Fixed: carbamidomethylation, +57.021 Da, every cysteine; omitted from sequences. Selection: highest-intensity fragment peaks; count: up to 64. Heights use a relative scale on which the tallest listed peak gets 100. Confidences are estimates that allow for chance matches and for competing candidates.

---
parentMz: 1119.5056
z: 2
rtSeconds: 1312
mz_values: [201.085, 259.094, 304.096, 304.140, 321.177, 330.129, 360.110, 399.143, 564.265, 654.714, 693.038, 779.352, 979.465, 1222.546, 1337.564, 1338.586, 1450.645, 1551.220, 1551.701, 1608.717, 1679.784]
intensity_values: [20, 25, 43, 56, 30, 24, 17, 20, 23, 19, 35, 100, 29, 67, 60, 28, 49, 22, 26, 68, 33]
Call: AAAEESAGTLDGGETVSQNESSK
Match confidence: 0.90
Modified residues: none; Formula: C88H144N26O42; Monoisotopic mass: 2236.9931 Da; Precursor error: +1.6 ppm; Share of listed intensity explained: 67%; Backbone bonds with an ion: 10 of 22; Source protein: Pre-B-cell leukemia transcription factor-interacting protein 1 (PBXIP1, A6QLY7); Residues: 47-69; Organism: Bos taurus; Precursor neutral mass: 2236.997 Da
Identified fragments:
int AE: 201.09
y3: 321.18
int AEE: 330.13
y5: 564.27
y7: 779.35
y9: 979.47
y12: 1222.55
y13: 1337.56
y14: 1450.65
y15: 1551.70
y16: 1608.72
y17: 1679.78

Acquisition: The sample was prepared from Bos taurus. Sample conditions: material: anterior pituitary; treatment: high plane of nutrition; time: 21 weeks of age. Enzyme: trypsin. Acquisition details: instrument Q Exactive HF, fragmentation HCD.